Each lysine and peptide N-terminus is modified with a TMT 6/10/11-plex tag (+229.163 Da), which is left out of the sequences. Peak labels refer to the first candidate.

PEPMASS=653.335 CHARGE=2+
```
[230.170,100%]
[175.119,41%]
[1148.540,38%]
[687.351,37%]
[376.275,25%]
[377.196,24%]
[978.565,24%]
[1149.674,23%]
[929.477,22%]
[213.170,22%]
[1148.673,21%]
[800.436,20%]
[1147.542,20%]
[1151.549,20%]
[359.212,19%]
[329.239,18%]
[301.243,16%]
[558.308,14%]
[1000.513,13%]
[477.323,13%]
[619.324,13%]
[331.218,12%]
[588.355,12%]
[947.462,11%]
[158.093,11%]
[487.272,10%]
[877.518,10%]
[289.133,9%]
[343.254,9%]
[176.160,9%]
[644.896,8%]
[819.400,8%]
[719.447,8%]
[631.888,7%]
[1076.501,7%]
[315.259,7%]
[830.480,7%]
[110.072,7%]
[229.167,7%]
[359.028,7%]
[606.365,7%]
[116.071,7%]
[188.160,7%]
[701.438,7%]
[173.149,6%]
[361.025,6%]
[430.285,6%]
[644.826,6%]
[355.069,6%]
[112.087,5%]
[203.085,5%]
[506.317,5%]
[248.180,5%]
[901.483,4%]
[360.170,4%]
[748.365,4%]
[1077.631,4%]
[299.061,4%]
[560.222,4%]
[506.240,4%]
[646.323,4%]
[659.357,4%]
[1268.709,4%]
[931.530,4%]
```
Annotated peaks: 175.119 (y1); 377.196 (y3); 506.240 (y4); 619.324 (y5); 748.365 (y6); 819.400 (y7); 947.462 (y8); 359.212 (b1); 487.272 (b2); 558.308 (b3); 687.351 (b4); 800.436 (b5); 929.477 (b6); 1000.513 (b7); 158.093 (y1-NH3); 289.133 (y2-NH3); 360.170 (y3-NH3); 331.218 (a1); 659.357 (a4); 901.483 (a6); 644.826 (precursor-NH3²⁺); 112.087 (imm R-NH3); 230.170 (intact tag)
Possible peptides:
- EQAELEAMR, 0.99
Modifications: only the fixed ones; Elemental formula: C51[13C]4H93N14[15N]O19S; Intensity explained: 48%; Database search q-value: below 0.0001; Observed mass: 1304.655 Da; Residues the ladder does not order: none
Probably co-isolated: VTGTLETK (2+), giving 376.275 (y1); 430.285 (b2); 477.323 (y2); 588.355 (b4); 606.365 (y3); 701.438 (b5); 719.447 (y4); 830.480 (b6); 877.518 (y6); 931.530 (b7); 978.565 (y7)

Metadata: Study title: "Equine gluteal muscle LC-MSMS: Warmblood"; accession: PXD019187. The sample under study is from Equus caballus. The sample: strain: Warmblood; material: gluteus medius muscle; mixed groups: myofibrillar myopathy and control horses in one TMT10 set; extract: RIPA buffer protein extract, tryptic peptides. enzyme=trypsin. Mass spectrometer used: Q Exactive HF.